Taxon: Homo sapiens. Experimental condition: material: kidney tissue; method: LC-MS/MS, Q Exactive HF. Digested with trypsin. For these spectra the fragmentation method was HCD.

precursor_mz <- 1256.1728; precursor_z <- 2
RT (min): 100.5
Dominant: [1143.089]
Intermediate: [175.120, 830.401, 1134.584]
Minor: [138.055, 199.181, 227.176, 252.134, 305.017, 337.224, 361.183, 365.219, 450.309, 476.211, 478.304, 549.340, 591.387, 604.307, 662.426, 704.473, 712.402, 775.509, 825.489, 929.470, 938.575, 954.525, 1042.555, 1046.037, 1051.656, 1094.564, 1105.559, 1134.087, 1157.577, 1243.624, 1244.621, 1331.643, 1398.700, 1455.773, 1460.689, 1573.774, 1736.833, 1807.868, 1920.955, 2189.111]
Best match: ILPPGLLAYLESSDLVPEKDADR (confident)
Modified residues: none
Elemental formula: C113H183N27O37
Mass error: +1.7 ppm
Matched intensity: 88%
Protein's organism: Homo sapiens
Precursor neutral mass: 2510.331 Da
Order taken from the database: P17-E18, A21-D22
Ions assigned:
y1: 175.120
y3: 361.183
y4: 476.211
y5: 604.307
y7: 830.401
y8: 929.470
y9: 1042.555
y10: 1157.577
y11: 1244.621
y12: 1331.643
y13: 1460.689
y14: 1573.774
y15: 1736.833
y16: 1807.868
y17: 1920.955
y19 2+: 1046.037
y20 2+: 1094.564
y21 2+: 1143.089
b2: 227.176
b5: 478.304
b6: 591.387
b7: 704.473
b8: 775.509
b9: 938.575
b10: 1051.656
y21-H2O 2+: 1134.087
y21-NH3 2+: 1134.584
a2: 199.181
a5: 450.309
int PPG: 252.134
int LPPG: 365.219
int PPGLLA: 549.340